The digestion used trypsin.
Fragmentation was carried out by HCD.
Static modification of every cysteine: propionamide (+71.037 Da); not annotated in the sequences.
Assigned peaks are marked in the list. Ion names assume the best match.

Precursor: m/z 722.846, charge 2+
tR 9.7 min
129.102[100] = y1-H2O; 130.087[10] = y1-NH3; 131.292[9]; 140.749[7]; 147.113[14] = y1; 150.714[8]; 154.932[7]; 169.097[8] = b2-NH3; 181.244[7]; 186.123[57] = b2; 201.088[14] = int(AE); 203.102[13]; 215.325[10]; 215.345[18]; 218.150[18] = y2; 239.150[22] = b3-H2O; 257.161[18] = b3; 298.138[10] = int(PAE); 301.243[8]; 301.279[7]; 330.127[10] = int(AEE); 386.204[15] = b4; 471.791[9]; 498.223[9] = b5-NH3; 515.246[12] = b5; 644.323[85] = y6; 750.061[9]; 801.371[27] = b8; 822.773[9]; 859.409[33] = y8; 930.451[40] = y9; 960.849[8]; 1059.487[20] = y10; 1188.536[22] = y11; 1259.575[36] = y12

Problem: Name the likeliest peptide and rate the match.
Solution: GKAEEASQPAEEAK - 99%

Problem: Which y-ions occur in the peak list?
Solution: y1, y2, y6, y8, y9, y10, y11 and y12.

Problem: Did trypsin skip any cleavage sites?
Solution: 1 (after K2).